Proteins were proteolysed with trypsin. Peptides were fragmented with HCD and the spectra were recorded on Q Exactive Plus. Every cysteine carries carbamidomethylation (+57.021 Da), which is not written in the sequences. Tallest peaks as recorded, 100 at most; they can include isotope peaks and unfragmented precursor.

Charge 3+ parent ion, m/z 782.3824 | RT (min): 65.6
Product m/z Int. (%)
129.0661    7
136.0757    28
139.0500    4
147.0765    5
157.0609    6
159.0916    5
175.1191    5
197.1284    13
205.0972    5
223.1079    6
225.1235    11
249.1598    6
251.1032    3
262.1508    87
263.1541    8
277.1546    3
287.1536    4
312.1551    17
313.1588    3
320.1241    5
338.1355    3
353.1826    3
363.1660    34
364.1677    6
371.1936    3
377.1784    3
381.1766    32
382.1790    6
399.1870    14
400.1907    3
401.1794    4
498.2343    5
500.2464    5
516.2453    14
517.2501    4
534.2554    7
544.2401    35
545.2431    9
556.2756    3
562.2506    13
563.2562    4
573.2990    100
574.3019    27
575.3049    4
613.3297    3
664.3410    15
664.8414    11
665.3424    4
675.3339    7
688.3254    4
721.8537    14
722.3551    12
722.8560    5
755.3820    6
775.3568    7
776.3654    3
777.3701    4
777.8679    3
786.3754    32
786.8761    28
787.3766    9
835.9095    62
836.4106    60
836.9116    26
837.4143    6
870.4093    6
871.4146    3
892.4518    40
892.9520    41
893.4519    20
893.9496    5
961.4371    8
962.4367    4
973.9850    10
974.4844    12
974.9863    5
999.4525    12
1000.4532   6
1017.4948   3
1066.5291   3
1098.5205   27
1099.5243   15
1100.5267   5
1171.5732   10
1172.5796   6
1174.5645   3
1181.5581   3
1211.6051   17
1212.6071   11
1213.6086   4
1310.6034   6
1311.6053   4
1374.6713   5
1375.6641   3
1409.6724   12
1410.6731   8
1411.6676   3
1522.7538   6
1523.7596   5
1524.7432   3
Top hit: [Gln->pyro-Glu]-QISSYIVEDRPIWSDPVDSR
Estimated confidence: 99%
Modified residues: cyclisation to pyroglutamate on the N-terminus
Molecular formula: C104H157N27O35
Mass error: -3.5 ppm
Matched intensity: 78%
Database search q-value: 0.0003
Identified fragments: 175.1191: y1, 262.1508: y2, 377.1784: y3, 573.2990: y5, 287.1536: y5 2+, 688.3254: y6, 775.3568: y7, 961.4371: y8, 1171.5732: y10, 664.3410: y11 2+, 721.8537: y12 2+, 786.3754: y13 2+, 835.9095: y14 2+, 892.4518: y15 2+, 973.9850: y16 2+, 1017.4948: y17 2+, 225.1235: b2, 312.1551: b3, 399.1870: b4, 562.2506: b5, 675.3339: b6, 1174.5645: b10, 556.2756: y5-NH3, 381.1766: b4-H2O, 544.2401: b5-H2O, 197.1284: a2, 371.1936: a4, 534.2554: a5, 223.1079: internal SY-CO, 249.1598: internal YI-CO, 251.1032: internal SY, 277.1546: internal YI, 320.1241: internal SSY-H2O, 338.1355: internal SSY, 401.1794: internal EDR, 498.2343: internal EDRP, 500.2464: internal VEDR, 136.0757: Y immonium, 159.0916: W immonium, 263.1541: y2 iso1, 313.1588: b3 iso1, 382.1790: b4-H2O iso1, 400.1907: b4 iso1, 545.2431: b5-H2O iso1, 563.2562: b5 iso1, 574.3019: y5 iso1, 575.3049: y5 iso2, 664.8414: y11 2+ iso1, 665.3424: y11 2+ iso2, 722.3551: y12 2+ iso1, 722.8560: y12 2+ iso2, 776.3654: y7 iso1, 786.8761: y13 2+ iso1, 787.3766: y13 2+ iso2, 836.4106: y14 2+ iso1, 836.9116: y14 2+ iso2, 837.4143: y14 2+ iso3, 892.9520: y15 2+ iso1, 893.4519: y15 2+ iso2, 893.9496: y15 2+ iso3, 962.4367: y8 iso1, 974.4844: y16 2+ iso1, 974.9863: y16 2+ iso2, 1172.5796: y10 iso1